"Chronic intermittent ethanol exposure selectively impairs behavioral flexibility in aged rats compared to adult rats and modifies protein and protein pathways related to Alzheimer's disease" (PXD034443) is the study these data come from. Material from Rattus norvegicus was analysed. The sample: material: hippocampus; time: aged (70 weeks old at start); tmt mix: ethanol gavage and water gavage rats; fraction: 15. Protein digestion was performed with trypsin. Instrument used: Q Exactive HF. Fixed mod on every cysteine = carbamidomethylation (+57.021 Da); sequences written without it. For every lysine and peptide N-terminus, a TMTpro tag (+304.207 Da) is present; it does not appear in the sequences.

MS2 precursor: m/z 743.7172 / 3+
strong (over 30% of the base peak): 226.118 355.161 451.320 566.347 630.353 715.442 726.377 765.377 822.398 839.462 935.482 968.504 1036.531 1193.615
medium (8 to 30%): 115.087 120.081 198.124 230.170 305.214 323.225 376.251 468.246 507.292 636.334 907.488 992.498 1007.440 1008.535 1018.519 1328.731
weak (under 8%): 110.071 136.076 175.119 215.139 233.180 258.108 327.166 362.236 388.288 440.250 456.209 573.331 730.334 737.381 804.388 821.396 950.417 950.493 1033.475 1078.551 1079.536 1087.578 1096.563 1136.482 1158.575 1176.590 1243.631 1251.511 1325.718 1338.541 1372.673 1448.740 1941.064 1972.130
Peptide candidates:
* AMEEGLTPQEICDK, probability 99%
Error: -0.7 ppm
Intensity explained: 76%
Bond coverage: 13 of 13
From protein: Methionine--tRNA ligase, cytoplasmic (Mars1, D3Z941)
Measured neutral mass: 2228.130 Da
Order not fixed by the main ion series: none
Assigned peaks: 451.32: y1; 566.35: y2; 726.38: y3; 839.46: y4; 968.50: y5; 1096.56: y6; 1193.62: y7; 376.25: b1; 507.29: b2; 636.33: b3; 765.38: b4; 822.40: b5; 935.48: b6; 1036.53: b7; 950.49: y5-H2O; 1078.55: y6-H2O; 1079.54: y6-NH3; 1176.59: y7-NH3; 804.39: b5-H2O; 1018.52: b7-H2O; 1243.63: b9-H2O; 1372.67: b10-H2O; 737.38: a4; 907.49: a6; 1008.54: a7; 198.12: PQ-CO internal; 215.14: LT internal; 226.12: PQ internal; 258.11: QE internal; 327.17: TPQ internal; 355.16: PQE internal; 440.25: LTPQ internal; 456.21: TPQE internal; 468.25: PQEI internal; 305.21: tag ion